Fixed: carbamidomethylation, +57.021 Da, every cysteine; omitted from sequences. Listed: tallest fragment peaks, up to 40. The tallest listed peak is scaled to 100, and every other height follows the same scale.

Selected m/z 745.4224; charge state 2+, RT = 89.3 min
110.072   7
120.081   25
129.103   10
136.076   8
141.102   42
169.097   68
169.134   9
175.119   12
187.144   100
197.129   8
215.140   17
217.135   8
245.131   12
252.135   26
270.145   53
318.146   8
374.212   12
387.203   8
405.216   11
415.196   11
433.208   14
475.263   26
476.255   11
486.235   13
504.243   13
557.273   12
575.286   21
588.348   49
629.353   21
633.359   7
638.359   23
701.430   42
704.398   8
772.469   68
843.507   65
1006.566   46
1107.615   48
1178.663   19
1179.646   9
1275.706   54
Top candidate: TIPATYAAIITAAGR
Confidence in the match: confident, 99%
Alternatives: -
Molecular formula: C67H112N18O20
Calculated monoisotopic mass: 1488.8300 Da
Share of listed intensity explained: 84%
Bond coverage: 11 of 14
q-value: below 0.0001
Protein's organism: Paracoccus denitrificans
Order taken from the database: T1-I2, A12-G14
Labelled peaks:
- imm. Y, 136.076
- internal-PA-28, 141.102
- internal-PA, 169.097
- y1, 175.119
- a2, 187.144
- b2-18, 197.129
- b2, 215.140
- internal-PAT-18, 252.135
- internal-PAT, 270.145
- y4, 374.212
- internal-PATY, 433.208
- y5, 475.263
- internal-PATYA, 504.243
- internal-PATYAA, 575.286
- y6, 588.348
- y13-18(2+), 629.353
- y13(2+), 638.359
- y7, 701.430
- y8, 772.469
- y9, 843.507
- y10, 1006.566
- y11, 1107.615
- y12, 1178.663
- y13, 1275.706

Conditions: Sample species: Paracoccus denitrificans PD1222. Recorded for this sample: strain: PD1222; material: cells; time: mid-exponential phase; extract: SDS lysate, tryptic peptides (SP3). Digestion enzyme: trypsin. For these measurements the instrument was Q Exactive.